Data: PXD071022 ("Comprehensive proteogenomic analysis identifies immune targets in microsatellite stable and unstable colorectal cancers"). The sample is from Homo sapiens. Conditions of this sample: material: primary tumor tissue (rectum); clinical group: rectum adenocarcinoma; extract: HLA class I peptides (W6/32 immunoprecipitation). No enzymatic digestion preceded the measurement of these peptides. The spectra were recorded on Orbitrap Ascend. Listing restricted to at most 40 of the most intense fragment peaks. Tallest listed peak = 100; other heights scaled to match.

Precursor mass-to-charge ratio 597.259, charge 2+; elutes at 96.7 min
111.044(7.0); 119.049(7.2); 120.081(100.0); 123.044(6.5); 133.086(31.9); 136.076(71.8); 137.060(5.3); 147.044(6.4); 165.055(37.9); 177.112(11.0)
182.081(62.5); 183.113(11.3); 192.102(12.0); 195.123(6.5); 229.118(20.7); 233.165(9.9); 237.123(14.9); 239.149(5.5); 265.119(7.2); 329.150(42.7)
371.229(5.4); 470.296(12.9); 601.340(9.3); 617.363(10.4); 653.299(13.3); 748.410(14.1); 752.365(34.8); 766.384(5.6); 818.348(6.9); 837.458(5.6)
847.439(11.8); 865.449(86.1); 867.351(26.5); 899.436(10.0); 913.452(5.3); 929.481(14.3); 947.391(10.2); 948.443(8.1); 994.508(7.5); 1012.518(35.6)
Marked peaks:
m/z 818.348: b7
m/z 947.391: b8 +E
m/z 229.118: y2-H2O
m/z 120.081: immonium F
Proposed sequence: NPDWGTFEEV 60%
Measured neutral mass: 1192.503 Da
Likely interfering peptide: YTMKEVLFY/2 at m/z 597.30, with y1 182.081, b2 265.119, y2 329.150, b5 653.299, b6 752.365, b7 865.449, y7 929.481, b8 1012.518